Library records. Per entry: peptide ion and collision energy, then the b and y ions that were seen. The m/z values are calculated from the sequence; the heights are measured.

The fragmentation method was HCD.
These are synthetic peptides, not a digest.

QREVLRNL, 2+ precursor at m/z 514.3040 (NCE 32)
132.102	6	y1
246.145	9	y2
285.167	12	b2
391.735	52	b6 2+
402.246	14	y3
414.210	9	b3
448.757	100	b7 2+
450.275	7	y7 2+
513.278	15	b4
515.330	24	y4
614.398	22	y5
626.362	22	b5
743.441	43	y6

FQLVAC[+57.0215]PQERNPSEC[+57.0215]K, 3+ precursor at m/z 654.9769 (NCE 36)
147.113	10	y1
276.134	100	b2
307.143	49	y2
389.218	18	b3
436.186	5	y3
523.218	3	y4
574.262	2	y9 2+
620.271	18	y5
622.788	57	y10 2+
702.803	31	y11 2+
734.314	5	y6
738.322	38	y12 2+
787.856	26	y13 2+
844.398	30	y14 2+
890.415	10	y7
1019.457	8	y8
1147.516	5	y9
1244.569	64	y10
1404.599	5	y11
1475.637	10	y12

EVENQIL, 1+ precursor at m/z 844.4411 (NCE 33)
132.102	19	y1
229.118	36	b2
358.161	37	b3
472.204	48	b4
600.262	100	b5
713.346	23	b6

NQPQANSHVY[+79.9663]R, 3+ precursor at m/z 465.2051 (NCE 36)
175.119	34	y1
243.109	27	b2
327.642	29	y4 2+
371.158	24	y5 2+
418.149	41	y2
428.179	14	y6 2+
463.698	28	y7 2+
517.217	70	y3
527.727	11	y8 2+
576.253	32	y9 2+
654.276	39	y4
741.308	45	y5
855.351	46	y6
926.388	100	y7

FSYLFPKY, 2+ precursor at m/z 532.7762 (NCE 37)
182.081	16	y1
235.108	17	b2
310.176	35	y2
398.171	4	b3
407.229	100	y3
511.255	1	b4
554.297	29	y4
667.381	8	y5
830.445	7	y6
917.477	7	y7

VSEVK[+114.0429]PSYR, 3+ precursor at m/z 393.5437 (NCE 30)
175.119	7	y1
187.108	7	b2
261.637	6	y4 2+
316.150	8	b3
338.182	6	y2
382.706	7	y5 2+
415.219	3	b4
425.214	10	y3
432.240	3	y6 2+
522.267	100	y4
540.278	2	y8 2+
764.405	10	y5
863.473	6	y6

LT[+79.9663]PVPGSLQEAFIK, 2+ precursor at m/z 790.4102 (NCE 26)
147.113	1	y1
260.197	2	y2
295.105	9	b2
392.158	1	b3
478.302	2	y4
491.227	16	b4
545.301	35	y10 2+
594.835	1	y11 2+
643.361	12	y12 2+
733.868	2	y13 2+
735.404	1	y6
848.488	1	y7
935.520	1	y8
992.541	2	y9
1089.594	100	y10
1188.662	2	y11
1285.715	9	y12

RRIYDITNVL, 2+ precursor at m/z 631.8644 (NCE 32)
132.102	6	y1
231.170	7	y2
313.210	2	b2
352.696	74	b5 2+
409.238	6	b6 2+
446.261	2	y4
459.761	13	b7 2+
516.783	100	b8 2+
559.345	2	y5
566.317	28	b9 2+
589.357	2	b4
704.384	19	b5
1032.558	13	b8

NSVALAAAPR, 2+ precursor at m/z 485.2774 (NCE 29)
175.119	3	y1
202.082	23	b2
272.172	7	y2
299.687	1	y6 2+
301.151	30	b3
343.209	11	y3
372.188	13	b4
414.246	27	y4
485.283	75	y5
598.367	42	y6
669.404	100	y7
768.473	24	y8
855.505	2	y9